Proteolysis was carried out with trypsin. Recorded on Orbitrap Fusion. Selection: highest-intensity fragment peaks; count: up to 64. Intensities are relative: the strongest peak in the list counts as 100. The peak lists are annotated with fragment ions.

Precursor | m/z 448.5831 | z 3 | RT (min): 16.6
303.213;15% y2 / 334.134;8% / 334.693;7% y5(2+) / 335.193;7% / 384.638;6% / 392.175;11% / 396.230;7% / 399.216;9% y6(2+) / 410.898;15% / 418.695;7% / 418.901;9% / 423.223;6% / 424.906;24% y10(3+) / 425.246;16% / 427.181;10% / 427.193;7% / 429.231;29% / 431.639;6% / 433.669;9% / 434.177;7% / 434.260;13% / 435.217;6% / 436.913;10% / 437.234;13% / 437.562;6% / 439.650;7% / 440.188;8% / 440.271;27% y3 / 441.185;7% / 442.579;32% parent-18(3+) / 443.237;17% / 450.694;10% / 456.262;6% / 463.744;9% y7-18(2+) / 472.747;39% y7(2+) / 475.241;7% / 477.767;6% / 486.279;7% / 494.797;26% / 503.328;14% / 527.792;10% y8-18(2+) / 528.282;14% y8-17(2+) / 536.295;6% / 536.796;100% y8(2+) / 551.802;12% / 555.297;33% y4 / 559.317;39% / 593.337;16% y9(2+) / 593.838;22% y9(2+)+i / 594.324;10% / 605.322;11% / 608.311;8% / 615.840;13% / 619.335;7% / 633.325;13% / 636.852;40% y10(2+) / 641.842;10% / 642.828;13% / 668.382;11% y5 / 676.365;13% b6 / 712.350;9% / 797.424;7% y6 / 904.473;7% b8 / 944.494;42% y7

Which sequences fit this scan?
ASIKFELDHKR
Probability: 99%